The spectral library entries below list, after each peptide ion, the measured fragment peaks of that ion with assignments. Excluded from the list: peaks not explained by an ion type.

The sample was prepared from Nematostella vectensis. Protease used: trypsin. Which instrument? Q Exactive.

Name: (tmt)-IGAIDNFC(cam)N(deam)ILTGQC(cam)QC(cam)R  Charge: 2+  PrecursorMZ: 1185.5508
```
(112.086, 5) (imm(R-17))
(120.079, 5) (imm(F))
(133.041, 3) (imm(C(cam)))
(158.090, 5) (y_1-17)
(175.117, 17) (y_1)
(230.167, 100) (cleaved tag)
(289.092, 5) (internal QC(cam))
(315.255, 33) (a_1)
(318.119, 7) (y_2-17)
(335.145, 5) (y_2)
(343.250, 35) (b_1)
(400.271, 25) (b_2)
(443.312, 16) (a_3)
(446.176, 2) (y_3-17)
(463.202, 3) (y_3)
(471.307, 46) (b_3)
(556.395, 8) (a_4)
(584.389, 16) (b_4)
(606.204, 5) (y_4-17)
(623.231, 6) (y_4)
(699.414, 43) (b_5)
(791.282, 3) (y_6-17)
(808.308, 14) (y_6)
(813.456, 13) (b_6)
(892.328, 3) (y_7-17)
(909.354, 12) (y_7)
(932.527, 6) (a_7)
(960.520, 8) (b_7)
(1022.437, 13) (y_8)
(1135.521, 4) (y_9)
(1177.043, 10) (p-17^2)
(1235.576, 12) (b_9)
(1320.672, 3) (a_10)
(1348.658, 8) (b_10)
(1410.571, 6) (y_11)
(1461.745, 4) (b_11)
(1557.639, 3) (y_12)
(1654.655, 3) (y_13-17)
(1671.685, 14) (y_13)
(1786.708, 5) (y_14)
(2027.852, 4) (y_17)
```
Estimated confidence: 0.99